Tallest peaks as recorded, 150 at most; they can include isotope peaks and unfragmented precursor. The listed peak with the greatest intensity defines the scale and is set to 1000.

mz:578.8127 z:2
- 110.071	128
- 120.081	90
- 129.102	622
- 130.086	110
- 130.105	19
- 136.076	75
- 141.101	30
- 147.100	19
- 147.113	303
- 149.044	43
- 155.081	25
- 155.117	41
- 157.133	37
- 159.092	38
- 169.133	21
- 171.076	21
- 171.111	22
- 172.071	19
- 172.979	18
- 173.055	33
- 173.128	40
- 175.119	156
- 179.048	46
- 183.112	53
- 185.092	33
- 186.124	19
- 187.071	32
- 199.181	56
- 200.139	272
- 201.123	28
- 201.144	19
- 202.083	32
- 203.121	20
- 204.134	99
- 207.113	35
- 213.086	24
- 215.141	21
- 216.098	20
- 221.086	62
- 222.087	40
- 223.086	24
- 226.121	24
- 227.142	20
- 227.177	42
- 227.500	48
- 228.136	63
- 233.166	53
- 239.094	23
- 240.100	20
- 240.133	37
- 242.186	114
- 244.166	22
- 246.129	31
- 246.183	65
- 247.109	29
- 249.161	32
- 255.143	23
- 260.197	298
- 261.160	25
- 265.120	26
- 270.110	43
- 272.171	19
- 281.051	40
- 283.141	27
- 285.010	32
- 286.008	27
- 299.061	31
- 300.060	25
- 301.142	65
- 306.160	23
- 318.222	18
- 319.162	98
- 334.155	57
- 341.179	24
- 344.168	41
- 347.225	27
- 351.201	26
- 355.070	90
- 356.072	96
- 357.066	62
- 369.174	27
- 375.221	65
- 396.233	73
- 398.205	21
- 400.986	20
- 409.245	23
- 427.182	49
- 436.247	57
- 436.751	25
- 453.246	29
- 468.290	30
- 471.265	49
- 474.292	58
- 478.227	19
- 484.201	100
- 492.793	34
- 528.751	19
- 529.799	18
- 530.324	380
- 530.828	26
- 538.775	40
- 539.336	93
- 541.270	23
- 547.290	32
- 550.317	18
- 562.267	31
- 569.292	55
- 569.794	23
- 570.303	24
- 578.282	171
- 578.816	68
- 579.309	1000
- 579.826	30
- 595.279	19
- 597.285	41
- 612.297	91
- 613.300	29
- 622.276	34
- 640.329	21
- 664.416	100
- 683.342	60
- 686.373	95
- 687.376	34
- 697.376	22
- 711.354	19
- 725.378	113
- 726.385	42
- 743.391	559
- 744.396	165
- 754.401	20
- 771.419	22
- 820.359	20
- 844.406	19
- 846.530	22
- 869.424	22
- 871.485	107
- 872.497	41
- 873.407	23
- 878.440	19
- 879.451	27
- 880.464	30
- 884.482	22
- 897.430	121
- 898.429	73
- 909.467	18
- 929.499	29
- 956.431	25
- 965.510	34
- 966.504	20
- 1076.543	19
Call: GDLKGPDVDIK
ID confidence: 0.99
Mods: none; Elemental formula: C50H85N13O18; Monoisotopic mass: 1155.6136 Da; Explained intensity: 35%; Cleavages seen: 8 of 10; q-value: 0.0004; Measured neutral mass: 1155.611 Da; Termini: one end was not made by the enzyme; Residues whose order the peaks leave open: G1-D2, P6-D7
Fragment assignments:
y1-H2O+	129.102
y1-NH3+	130.086
y1-H2O+ isotope	130.105
y1+	147.113
b2+	173.055
y2-H2O+	242.186
y2+	260.197
internal-GPD	270.110
internal-GPDV	369.174
y3+	375.221
internal-KGPD	398.205
internal-PDVD	427.182
y8++	436.247
y8++ isotope	436.751
b5-H2O+	453.246
y4+	474.292
y9++	492.793
prec-NH3++	570.303
prec++	578.816
b7+	683.342
y6+	686.373
y6+ isotope	687.376
y7-H2O+	725.378
y7-H2O+ isotope	726.385
y7+	743.391
y7+ isotope	744.396
y8+	871.485
y8+ isotope	872.497
b9+	897.430
b9+ isotope	898.429

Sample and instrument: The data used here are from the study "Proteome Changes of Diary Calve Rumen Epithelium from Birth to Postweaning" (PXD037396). Sample from Bos taurus. Conditions of this sample: strain: Holstein; material: rumen epithelium. Peptides were produced with trypsin as the protease. Instrument used: Q Exactive HF. Fragmentation used: HCD.